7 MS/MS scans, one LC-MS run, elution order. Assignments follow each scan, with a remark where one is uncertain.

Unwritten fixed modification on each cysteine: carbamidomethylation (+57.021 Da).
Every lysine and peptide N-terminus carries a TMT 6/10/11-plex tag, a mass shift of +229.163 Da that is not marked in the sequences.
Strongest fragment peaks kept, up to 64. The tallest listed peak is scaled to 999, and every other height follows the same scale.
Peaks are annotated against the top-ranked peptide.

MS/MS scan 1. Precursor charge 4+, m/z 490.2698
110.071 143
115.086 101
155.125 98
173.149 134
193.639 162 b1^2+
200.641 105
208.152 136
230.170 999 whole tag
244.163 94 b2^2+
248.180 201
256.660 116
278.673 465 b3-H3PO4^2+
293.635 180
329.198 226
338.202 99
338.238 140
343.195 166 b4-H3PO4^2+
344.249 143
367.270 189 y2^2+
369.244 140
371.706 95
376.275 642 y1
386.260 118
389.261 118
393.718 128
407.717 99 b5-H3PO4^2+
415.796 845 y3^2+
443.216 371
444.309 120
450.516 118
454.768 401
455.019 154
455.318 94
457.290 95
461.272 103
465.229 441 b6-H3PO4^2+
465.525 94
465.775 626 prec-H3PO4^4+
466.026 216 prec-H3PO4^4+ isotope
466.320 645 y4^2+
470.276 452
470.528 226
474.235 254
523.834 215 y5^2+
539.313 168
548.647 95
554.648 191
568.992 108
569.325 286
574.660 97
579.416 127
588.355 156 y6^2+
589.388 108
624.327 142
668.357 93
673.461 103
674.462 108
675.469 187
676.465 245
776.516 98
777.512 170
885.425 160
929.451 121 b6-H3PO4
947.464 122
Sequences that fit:
  RTS(ph)EEDTPKK	95%
Molecular formula: C72[13C]12H144N18[15N]3O29P; Error: +0.6 ppm; Share of listed intensity explained: 45%

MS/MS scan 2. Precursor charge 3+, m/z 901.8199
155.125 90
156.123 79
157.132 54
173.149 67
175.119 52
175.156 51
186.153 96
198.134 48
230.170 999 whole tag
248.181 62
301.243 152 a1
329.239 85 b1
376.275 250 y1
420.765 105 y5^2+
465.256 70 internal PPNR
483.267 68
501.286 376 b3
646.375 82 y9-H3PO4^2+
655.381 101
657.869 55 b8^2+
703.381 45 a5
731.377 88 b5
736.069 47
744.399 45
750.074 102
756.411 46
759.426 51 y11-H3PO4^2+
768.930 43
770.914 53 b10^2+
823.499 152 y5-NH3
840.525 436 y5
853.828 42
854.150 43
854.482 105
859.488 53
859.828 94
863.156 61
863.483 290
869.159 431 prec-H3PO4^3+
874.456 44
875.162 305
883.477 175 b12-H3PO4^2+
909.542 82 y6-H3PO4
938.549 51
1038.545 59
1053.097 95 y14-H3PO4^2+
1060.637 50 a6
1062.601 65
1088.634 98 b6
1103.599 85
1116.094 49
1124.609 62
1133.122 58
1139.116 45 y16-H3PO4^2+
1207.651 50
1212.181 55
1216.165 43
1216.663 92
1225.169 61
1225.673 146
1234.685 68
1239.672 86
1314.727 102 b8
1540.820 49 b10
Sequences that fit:
  VGDTEKPEPERS(ph)PPNRK	99%
Molecular formula: C105[13C]12H195N29[15N]3O38P; Error: +0.6 ppm; Share of listed intensity explained: 57%

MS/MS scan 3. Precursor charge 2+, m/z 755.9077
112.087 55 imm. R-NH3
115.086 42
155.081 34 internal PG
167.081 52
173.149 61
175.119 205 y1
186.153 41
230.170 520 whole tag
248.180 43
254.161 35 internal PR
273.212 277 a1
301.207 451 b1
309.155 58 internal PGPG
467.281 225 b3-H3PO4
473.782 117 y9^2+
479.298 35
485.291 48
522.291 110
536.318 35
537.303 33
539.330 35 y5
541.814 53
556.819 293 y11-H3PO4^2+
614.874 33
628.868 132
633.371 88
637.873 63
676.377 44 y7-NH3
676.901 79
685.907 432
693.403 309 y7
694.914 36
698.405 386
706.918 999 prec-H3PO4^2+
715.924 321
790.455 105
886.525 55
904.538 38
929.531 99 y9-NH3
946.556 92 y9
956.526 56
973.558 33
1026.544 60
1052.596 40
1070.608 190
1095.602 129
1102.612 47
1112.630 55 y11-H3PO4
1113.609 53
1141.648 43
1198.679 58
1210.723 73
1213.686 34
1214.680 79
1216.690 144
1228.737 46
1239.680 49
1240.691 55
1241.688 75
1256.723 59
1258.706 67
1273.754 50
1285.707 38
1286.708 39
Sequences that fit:
  APS(ph)PRPGPGPLR	90%
Molecular formula: C61[13C]4H109N19[15N]O19P; Error: -0.8 ppm; Share of listed intensity explained: 50%

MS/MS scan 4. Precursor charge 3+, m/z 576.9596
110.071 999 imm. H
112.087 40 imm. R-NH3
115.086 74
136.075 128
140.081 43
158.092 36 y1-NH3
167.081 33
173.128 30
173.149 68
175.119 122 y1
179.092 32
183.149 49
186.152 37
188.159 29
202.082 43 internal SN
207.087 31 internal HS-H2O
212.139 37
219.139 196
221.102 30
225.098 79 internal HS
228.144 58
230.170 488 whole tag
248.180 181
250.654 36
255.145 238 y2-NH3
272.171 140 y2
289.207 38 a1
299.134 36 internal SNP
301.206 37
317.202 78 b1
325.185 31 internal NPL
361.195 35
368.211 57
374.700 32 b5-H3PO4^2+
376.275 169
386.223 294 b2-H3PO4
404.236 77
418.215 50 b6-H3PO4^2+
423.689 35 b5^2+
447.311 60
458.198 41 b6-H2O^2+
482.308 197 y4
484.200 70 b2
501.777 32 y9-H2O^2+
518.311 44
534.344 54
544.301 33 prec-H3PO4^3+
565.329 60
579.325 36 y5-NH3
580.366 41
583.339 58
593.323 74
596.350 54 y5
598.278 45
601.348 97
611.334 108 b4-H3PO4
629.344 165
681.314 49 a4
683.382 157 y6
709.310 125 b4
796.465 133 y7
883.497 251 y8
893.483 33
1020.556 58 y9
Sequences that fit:
  SS(ph)PQHSLSNPLPR	98%
Molecular formula: C68[13C]4H119N21[15N]O25P; Error: +0.6 ppm; Share of listed intensity explained: 66%

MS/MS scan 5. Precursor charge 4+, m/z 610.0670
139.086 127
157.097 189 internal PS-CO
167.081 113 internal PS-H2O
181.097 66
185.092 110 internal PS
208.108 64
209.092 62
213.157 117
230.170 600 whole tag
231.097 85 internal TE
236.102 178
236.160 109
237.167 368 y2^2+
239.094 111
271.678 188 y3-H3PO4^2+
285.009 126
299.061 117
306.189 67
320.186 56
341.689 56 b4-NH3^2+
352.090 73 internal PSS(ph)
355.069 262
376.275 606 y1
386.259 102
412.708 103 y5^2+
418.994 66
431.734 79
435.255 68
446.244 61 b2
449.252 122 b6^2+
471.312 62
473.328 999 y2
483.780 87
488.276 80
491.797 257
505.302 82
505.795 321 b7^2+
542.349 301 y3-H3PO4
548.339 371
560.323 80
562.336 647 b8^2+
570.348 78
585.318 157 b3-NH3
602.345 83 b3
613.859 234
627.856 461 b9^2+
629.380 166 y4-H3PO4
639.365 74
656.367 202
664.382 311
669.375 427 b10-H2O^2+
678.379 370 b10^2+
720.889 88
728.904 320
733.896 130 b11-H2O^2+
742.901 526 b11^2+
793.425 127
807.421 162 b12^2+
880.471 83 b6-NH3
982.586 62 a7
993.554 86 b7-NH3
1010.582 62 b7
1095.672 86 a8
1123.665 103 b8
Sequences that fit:
  SERPPTILMTEEPSS(ph)PK	99%
Molecular formula: C97[13C]8H176N23[15N]2O36PS; Error: +0.5 ppm; Share of listed intensity explained: 65%

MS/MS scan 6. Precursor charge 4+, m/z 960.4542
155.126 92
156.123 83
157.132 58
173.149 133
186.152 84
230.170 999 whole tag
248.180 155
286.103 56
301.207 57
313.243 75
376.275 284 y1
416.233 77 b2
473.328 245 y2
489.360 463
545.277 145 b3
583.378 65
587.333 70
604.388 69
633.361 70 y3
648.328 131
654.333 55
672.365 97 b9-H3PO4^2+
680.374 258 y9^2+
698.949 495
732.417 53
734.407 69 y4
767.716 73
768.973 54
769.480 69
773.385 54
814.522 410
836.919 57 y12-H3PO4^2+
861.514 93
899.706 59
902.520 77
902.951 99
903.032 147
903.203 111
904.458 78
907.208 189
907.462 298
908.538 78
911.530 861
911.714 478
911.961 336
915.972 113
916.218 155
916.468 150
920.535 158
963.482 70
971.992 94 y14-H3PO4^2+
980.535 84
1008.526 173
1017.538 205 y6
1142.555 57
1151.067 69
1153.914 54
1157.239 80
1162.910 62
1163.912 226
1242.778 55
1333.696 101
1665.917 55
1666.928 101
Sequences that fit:
  GEELGKS(ph)SDLEDNRS(ph)EDSVRPWTCPK	45%
  GEELGKSS(ph)DLEDNRS(ph)EDSVRPWTCPK	40%
Too few site-determining ions to place the modification firmly.

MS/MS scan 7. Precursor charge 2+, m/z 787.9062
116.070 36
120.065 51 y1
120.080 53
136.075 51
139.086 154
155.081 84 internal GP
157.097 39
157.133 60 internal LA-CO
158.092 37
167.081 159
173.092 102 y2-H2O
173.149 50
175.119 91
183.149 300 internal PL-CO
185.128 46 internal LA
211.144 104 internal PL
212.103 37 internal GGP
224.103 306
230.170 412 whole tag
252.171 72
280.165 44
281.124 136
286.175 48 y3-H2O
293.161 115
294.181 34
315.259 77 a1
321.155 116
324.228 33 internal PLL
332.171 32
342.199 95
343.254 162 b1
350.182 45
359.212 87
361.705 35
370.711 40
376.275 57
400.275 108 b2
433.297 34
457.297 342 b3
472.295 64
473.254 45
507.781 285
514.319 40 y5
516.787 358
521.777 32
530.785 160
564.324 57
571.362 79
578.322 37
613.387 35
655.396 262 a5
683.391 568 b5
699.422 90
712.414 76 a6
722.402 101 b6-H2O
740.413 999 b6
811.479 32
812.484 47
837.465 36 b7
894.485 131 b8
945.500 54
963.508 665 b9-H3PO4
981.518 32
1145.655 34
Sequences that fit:
  LGGPEGPGS(ph)PLLAT	99%
Molecular formula: C64[13C]4H113N15[15N]O24P; Error: +1.4 ppm; Share of listed intensity explained: 59%

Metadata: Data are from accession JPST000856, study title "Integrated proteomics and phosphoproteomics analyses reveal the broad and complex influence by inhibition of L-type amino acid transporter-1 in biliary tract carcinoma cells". Source organism: Homo sapiens. Enzymatic digestion was performed using trypsin. Note that the instrument was Q Exactive.